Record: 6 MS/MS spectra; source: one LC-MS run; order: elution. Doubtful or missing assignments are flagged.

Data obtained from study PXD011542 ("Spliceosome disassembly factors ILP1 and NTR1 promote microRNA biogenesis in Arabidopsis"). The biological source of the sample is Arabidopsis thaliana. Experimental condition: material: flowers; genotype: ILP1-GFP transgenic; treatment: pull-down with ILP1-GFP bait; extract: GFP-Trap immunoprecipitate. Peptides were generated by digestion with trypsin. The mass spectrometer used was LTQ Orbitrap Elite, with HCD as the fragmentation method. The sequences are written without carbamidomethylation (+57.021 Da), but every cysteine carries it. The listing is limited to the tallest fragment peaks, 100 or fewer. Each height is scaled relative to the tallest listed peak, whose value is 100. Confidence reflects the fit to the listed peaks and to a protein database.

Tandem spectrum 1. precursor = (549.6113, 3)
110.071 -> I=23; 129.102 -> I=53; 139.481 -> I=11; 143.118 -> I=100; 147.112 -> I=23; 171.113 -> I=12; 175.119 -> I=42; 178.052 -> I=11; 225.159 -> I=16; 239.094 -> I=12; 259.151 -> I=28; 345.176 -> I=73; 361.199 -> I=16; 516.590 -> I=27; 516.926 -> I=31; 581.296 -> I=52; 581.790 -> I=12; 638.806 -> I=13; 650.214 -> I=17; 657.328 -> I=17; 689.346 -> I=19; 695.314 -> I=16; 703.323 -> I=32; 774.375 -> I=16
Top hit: no confident match

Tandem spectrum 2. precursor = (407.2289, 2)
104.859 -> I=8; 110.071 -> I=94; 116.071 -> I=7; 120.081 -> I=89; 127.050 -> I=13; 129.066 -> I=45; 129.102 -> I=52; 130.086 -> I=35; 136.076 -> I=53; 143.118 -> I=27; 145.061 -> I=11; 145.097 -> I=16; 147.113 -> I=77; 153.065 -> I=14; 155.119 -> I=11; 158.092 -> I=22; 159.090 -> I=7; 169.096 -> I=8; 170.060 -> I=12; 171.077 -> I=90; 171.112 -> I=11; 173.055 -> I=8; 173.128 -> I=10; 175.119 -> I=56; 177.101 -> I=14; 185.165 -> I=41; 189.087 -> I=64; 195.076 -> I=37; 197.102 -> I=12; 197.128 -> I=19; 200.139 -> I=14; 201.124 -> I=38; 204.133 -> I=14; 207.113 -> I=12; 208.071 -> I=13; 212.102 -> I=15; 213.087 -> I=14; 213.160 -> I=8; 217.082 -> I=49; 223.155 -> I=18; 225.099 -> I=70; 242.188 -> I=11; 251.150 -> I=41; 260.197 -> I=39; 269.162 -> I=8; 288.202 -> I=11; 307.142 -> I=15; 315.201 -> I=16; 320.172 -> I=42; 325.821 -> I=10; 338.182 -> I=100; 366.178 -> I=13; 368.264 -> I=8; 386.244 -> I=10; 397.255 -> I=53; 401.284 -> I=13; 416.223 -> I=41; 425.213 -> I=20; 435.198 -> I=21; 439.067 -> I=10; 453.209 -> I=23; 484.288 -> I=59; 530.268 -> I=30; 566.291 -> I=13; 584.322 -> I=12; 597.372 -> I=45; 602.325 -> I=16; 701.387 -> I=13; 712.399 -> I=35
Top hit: TDLSHLK
Reliability: fairly high
Molecular formula: C35H60N10O12
Bonds covered: 6 of 6
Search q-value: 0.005
Order not shown by the fragments: none
Peak assignments: 147.113 y1 +K; 260.197 y2 +L; 397.255 y3 +H; 484.288 y4 +S; 597.372 y5 +L; 712.399 y6 +D; 217.082 b2 +TD; 129.102 y1-18; 130.086 y1-17; 242.188 y2-18; 189.087 a2; 320.172 int. LSH-18; 338.182 int. LSH; 453.209 int. DLSH; 110.071 imm(H)

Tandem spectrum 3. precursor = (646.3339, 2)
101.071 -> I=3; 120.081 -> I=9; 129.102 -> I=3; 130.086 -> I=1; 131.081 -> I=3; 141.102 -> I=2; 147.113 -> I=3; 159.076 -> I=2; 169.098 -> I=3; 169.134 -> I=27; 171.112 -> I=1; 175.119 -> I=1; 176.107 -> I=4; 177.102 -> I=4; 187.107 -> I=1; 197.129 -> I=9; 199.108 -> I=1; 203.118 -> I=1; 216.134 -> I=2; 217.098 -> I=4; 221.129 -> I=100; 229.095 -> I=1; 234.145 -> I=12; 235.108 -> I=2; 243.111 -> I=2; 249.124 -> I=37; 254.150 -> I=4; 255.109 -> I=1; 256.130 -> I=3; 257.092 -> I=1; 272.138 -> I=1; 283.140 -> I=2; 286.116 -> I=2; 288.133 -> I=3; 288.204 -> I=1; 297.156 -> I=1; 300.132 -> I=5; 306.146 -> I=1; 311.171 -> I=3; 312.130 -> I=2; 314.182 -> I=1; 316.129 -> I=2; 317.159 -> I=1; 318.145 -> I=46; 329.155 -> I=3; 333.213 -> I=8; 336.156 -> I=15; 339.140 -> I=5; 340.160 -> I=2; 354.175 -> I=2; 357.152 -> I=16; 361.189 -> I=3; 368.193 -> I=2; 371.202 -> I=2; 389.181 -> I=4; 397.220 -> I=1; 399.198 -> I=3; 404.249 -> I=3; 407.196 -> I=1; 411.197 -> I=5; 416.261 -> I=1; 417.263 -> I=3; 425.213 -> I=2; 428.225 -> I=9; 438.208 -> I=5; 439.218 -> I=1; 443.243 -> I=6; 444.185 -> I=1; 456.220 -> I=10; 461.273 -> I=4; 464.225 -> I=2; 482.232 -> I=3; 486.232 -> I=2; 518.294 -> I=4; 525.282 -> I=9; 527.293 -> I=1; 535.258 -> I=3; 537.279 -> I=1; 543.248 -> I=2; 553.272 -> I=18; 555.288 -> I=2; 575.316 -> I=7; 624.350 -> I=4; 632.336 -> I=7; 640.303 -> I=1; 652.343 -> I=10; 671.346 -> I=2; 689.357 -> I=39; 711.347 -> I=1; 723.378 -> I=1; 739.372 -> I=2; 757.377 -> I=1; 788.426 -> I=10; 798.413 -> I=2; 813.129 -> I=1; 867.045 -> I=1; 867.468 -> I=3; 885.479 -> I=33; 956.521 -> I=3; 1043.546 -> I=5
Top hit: no confident match

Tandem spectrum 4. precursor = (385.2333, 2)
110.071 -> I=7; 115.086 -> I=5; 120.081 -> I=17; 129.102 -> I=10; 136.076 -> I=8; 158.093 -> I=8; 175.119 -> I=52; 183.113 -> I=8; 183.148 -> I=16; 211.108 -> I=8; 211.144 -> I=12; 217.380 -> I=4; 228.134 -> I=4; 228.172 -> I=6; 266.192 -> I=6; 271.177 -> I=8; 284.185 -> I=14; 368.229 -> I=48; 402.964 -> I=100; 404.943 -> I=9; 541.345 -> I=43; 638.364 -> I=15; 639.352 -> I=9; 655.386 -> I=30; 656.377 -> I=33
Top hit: unknown

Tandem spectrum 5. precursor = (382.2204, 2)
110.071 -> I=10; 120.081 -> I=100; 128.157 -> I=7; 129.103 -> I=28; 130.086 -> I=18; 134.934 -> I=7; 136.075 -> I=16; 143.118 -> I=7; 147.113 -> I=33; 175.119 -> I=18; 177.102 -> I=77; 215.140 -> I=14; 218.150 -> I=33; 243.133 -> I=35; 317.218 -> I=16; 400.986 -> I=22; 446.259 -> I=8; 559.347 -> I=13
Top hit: GFLEVAK
Reliability: fairly high
Molecular formula: C36H58N8O10
Bonds covered: 5 of 6
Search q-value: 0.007
Order not shown by the fragments: G1-F2
Peak assignments: 147.113 y1 +K; 218.150 y2 +A; 317.218 y3 +V; 446.259 y4 +E; 559.347 y5 +L; 129.103 y1-18; 130.086 y1-17; 177.102 a2; 215.140 int. LE-28; 243.133 int. LE; 120.081 imm(F)

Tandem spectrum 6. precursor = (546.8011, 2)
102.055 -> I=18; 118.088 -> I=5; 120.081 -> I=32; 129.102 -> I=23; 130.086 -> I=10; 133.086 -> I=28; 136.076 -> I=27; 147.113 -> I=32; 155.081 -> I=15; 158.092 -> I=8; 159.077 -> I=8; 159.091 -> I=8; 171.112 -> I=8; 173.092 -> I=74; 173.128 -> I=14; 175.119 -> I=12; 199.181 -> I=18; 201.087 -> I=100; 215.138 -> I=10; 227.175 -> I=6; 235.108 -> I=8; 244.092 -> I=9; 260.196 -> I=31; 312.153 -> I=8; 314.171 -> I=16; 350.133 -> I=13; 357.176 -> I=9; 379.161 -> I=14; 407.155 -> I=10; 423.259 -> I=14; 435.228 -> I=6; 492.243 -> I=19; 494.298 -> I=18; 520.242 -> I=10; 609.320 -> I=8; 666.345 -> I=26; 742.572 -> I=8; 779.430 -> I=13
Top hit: AELLGDAYLK
Reliability: high
Molecular formula: C50H81N11O16
Bonds covered: 8 of 9
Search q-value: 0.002
Order not shown by the fragments: A1-E2
Peak assignments: 147.113 y1 +K; 260.196 y2 +L; 423.259 y3 +Y; 494.298 y4 +A; 609.320 y5 +D; 666.345 y6 +G; 779.430 y7 +L; 201.087 b2 +AE; 314.171 b3 +L; 129.102 y1-18; 130.086 y1-17; 173.092 a2; 171.112 int. LG; 199.181 int. LL-28; 227.175 int. LL; 235.108 int. AY; 244.092 int. GDA; 350.133 int. DAY; 357.176 int. LGDA; 407.155 int. GDAY; 102.055 imm(E); 136.076 imm(Y)